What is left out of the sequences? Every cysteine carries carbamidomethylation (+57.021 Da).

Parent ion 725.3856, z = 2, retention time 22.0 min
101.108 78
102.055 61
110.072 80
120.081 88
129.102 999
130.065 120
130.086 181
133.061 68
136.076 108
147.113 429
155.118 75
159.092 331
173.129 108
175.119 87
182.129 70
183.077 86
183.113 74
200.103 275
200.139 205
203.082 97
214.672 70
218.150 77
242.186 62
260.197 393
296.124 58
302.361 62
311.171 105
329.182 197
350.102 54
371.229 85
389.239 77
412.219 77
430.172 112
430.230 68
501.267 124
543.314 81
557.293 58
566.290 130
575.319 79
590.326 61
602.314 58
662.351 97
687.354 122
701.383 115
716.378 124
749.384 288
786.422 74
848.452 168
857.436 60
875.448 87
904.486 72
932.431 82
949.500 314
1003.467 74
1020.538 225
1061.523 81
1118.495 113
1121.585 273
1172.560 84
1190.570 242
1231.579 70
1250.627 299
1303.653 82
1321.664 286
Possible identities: {"KAETATVSSWEIK": "99%"}
Modifications: none
Monoisotopic mass: 1448.7511 Da
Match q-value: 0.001
Organism: Legionella pneumophila
Neutral mass: 1448.757 Da
Order not fixed by the main ion series: none
Peak assignments:
101.108 78 a1
102.055 61 imm. E
110.072 80 ?
120.081 88 ?
129.102 999 y1-H2O
130.065 120 ?
130.086 181 y1-NH3
133.061 68 ?
136.076 108 ?
147.113 429 y1
155.118 75 ?
159.092 331 imm. W
173.129 108 ?
175.119 87 ?
182.129 70 b2-H2O
183.077 86 ?
183.113 74 b2-NH3
200.103 275 ?
200.139 205 b2
203.082 97 ?
214.672 70 ?
218.150 77 ?
242.186 62 y2-H2O
260.197 393 y2
296.124 58 ?
302.361 62 ?
311.171 105 b3-H2O
329.182 197 b3
350.102 54 ?
371.229 85 y3-H2O
389.239 77 y3
412.219 77 b4-H2O
430.172 112 ?
430.230 68 b4
501.267 124 b5
543.314 81 ?
557.293 58 ?
566.290 130 ?
575.319 79 y4
590.326 61 ?
602.314 58 b6
662.351 97 y5
687.354 122 ?
701.383 115 b7
716.378 124 precursor-H2O++
749.384 288 y6
786.422 74 ?
848.452 168 y7
857.436 60 b9-H2O
875.448 87 b9
904.486 72 ?
932.431 82 ?
949.500 314 y8
1003.467 74 ?
1020.538 225 y9
1061.523 81 b10
1118.495 113 ?
1121.585 273 y10
1172.560 84 b11-H2O
1190.570 242 b11
1231.579 70 ?
1250.627 299 y11
1303.653 82 b12
1321.664 286 y12

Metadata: Species: Legionella pneumophila. The digest was prepared with trypsin. The instrument was Q Exactive, and the fragmentation method was HCD.